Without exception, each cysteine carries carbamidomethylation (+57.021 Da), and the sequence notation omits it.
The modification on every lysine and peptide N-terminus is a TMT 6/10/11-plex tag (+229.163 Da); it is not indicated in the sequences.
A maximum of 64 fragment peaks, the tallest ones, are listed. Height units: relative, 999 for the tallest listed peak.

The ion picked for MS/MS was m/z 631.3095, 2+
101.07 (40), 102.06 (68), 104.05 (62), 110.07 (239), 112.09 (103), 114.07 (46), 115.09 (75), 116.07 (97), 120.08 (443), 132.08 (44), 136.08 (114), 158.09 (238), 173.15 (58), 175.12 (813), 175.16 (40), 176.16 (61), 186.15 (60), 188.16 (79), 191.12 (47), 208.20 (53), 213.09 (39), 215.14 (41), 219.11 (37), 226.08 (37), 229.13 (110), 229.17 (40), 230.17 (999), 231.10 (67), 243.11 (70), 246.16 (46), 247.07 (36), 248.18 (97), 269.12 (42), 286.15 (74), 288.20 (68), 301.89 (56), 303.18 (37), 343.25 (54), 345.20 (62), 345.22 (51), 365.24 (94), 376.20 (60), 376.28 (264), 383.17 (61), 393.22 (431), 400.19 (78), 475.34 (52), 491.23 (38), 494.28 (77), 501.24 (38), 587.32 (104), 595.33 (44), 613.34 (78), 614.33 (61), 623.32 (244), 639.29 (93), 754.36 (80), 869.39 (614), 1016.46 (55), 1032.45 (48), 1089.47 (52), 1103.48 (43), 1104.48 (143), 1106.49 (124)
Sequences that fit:
1. YTEMDFAR (99%)
Modified residues: only the fixed ones; Calculated monoisotopic mass: 1260.6012 Da; Protein: mRNA turnover protein 4 homolog (Mrto4, Q9D0I8); Residues: 119-126; Protein's organism: Mus musculus; Measured neutral mass: 1260.604 Da
Annotation:
175.12  y1
246.16  y2
393.22  y3
639.29  y5
494.28  b2
623.32  b3
754.36  b4
869.39  b5
1016.46  b6
158.09  y1-NH3
229.13  y2-NH3
376.20  y3-NH3
491.23  y4-NH3
365.24  a1
595.33  a3
191.12  int(FA-CO)
213.09  int(TE-H2O)
219.11  int(FA)
231.10  int(TE)
247.07  int(MD)
102.06  E immonium
104.05  M immonium
112.09  R-NH3 immonium
120.08  F immonium
136.08  Y immonium
230.17  tag ion

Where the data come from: Organism of origin: Mus musculus. The sample: material: heart; mixed conditions: sexes and strains or genotypes in one TMT set; fraction: 3. Protease: trypsin. Tandem mass spectra were obtained on Q Exactive HF by means of HCD fragmentation.